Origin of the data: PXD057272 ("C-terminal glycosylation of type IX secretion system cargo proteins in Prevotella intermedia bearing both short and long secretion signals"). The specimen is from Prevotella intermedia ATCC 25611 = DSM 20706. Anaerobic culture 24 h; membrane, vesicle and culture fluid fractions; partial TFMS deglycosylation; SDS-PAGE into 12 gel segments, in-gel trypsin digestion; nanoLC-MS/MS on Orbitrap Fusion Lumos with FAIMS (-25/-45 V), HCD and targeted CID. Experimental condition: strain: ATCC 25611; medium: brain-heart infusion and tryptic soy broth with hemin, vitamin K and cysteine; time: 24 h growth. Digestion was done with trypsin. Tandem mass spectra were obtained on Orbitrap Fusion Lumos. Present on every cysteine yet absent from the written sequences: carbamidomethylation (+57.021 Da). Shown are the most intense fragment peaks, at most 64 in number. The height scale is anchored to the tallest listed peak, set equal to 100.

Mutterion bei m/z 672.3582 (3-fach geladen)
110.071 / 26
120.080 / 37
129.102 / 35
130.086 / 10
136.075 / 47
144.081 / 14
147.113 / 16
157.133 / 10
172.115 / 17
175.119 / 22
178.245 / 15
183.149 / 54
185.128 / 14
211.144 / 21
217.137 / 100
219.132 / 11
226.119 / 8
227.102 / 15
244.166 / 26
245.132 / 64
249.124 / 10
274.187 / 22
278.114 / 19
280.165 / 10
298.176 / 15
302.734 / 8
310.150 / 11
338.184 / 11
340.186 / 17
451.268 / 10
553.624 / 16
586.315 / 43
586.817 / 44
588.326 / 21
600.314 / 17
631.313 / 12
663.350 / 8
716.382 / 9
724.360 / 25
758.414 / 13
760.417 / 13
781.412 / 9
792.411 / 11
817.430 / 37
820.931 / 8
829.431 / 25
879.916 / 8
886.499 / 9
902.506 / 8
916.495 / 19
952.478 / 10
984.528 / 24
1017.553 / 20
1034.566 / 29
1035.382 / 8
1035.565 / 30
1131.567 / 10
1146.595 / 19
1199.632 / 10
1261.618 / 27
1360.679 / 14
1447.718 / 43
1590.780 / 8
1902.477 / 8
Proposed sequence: MILPISVDETVTQHIYR (0.99)
Modified residues: none; Chemical formula: C90H147N23O27S; Calculated mass: 2014.0557 Da; Error: -1.5 ppm; Precursor neutral mass: 2014.053 Da; Stretches of unproven order: M1-I2, P4-I5
Fragment annotation: 217.14 -> a2; 245.13 -> b2; 183.15 -> LP-CO internal; 136.08 -> Imm-Y; 1447.72 -> y12; 817.43 -> y6; 1261.62 -> y10; 110.07 -> Imm-H; 724.36 -> y12(2+); 829.43 -> y14(2+); 175.12 -> y1; 211.14 -> LP internal; 588.33 -> y4; 1017.55 -> y8; 1146.60 -> y9; 916.50 -> y7; 298.18 -> PIS internal; 1360.68 -> y11; 631.31 -> y10(2+); 338.18 -> y2; 280.17 -> PIS-H2O internal; 451.27 -> y3; 716.38 -> y5